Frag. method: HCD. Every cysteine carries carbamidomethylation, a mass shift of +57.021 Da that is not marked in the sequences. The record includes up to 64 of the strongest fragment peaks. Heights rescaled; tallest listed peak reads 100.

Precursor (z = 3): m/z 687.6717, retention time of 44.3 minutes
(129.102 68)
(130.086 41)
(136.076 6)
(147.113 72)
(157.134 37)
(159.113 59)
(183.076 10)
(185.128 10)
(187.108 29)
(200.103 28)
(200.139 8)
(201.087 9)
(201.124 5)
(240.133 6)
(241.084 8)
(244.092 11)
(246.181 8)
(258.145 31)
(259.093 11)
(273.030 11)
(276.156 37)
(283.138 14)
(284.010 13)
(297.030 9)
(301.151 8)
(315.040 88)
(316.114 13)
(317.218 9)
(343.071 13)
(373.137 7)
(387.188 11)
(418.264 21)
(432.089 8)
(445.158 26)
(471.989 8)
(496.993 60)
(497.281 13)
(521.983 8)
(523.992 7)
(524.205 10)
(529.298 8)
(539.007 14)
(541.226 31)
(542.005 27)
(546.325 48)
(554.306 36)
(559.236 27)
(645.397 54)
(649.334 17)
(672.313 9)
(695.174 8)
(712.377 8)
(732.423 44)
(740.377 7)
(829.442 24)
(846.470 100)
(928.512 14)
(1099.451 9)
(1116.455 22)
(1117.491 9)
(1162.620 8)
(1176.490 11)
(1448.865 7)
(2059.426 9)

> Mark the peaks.
129.102 = y1-H2O, 130.086 = y1-NH3, 147.113 = y1, 159.113 = y3 2+, 183.076 = AE-H2O internal, 187.108 = b2, 201.087 = AE internal, 201.124 = y4-NH3 2+, 241.084 = EE-H2O internal, 244.092 = DQ internal, 246.181 = y2, 259.093 = EE internal, 283.138 = VNS-H2O internal, 301.151 = VNS internal, 316.114 = DAE internal, 317.218 = y3, 373.137 = DQE internal, 418.264 = y4, 445.158 = DAEE internal, 529.298 = y5-NH3, 541.226 = b5-H2O, 546.325 = y5, 559.236 = b5, 645.397 = y6, 672.313 = b6, 732.423 = y7, 829.442 = y8-NH3, 846.470 = y8, 928.512 = y9-NH3, 1099.451 = b10-NH3, 1116.455 = b10

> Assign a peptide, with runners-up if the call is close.
SVDQEIDAEEVNSVQTAVK
Conf.: high, 99%

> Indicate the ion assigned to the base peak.
m/z 846.470 is assigned as y8, that is, the last 8 residues (NSVQTAVK), charge 1+.

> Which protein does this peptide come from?
Beta-taxilin (TXLNB, Q8N3L3), residues 483 to 501.